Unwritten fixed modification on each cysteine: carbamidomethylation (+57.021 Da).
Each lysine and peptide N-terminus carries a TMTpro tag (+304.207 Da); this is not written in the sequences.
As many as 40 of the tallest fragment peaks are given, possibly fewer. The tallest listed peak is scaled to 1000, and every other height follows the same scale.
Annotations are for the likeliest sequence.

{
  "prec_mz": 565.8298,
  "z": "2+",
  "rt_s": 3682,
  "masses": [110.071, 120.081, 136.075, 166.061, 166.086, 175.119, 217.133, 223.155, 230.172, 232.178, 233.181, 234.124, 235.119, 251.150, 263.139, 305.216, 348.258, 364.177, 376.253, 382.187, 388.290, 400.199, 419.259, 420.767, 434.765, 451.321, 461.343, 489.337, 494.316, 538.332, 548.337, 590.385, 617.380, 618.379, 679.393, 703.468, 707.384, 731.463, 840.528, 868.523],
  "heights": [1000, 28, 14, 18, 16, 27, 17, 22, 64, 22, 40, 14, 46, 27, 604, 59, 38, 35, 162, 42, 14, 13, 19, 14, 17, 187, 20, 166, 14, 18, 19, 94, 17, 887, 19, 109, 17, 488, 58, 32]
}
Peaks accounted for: y1 +F 166.086, y2 +P 263.139, y3 +H 400.199, b1 +A 376.253, b2 +L 489.337, b3 +E 618.379, b4 +L 731.463, b5 +H 868.523, b5(2+) 434.765, y3-18 382.187, a1 348.258, a2 461.343, a3 590.385, a4 703.468, a5 840.528, int LH-28 223.155, int HP 235.119, int LH 251.150, immonium H 110.071, immonium F 120.081, intact tag 305.216
Ranking:
- ALELHPF, 98%
Modifications: only the fixed ones | Molecular formula: C48[13C]7H84N10[15N]2O13 | Precursor mass error: -0.5 ppm | Cleavages seen: 6 of 6 | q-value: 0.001 | Protein match: Sperm-associated antigen 1 (SPAG1, Q07617) | Location: 513-519 | Protein's organism: Homo sapiens | Stretches of unproven order: none

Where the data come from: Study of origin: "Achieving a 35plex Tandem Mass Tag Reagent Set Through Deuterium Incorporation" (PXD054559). The biological material was derived from Homo sapiens. Recorded for this sample: material: cells. Proteolysis: trypsin. Fragmentation = HCD.